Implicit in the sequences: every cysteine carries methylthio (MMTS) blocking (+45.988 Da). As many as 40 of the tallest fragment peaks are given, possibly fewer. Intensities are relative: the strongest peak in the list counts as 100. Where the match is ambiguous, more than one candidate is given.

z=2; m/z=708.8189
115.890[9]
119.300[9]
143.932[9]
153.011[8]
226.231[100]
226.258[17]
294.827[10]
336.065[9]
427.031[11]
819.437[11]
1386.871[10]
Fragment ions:
* 336.065 = b3
* 819.437 = y8
Best candidate: CADYVVTGAWSAK (prob. 60%)

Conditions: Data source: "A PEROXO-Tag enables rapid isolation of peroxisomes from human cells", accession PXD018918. Source organism: Homo sapiens. The study introduces a peroxisome-targeted 3XHA epitope tag (PEROXO-Tag) and an anti-HA immunoprecipitation workflow for rapid isolation of peroxisomes from HEK293T cells, characterised by proteomics. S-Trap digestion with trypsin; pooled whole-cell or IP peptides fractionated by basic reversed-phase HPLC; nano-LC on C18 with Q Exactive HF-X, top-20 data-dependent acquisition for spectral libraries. Sample details: strain: HEK293T; material: whole-cell lysate; extract: none (whole-cell digest); pool: Control-PEROXO and HA-PEROXO cells combined, high pH fractionated. Peptides were produced with trypsin as the protease. The mass spectrometer was Q Exactive HF-X.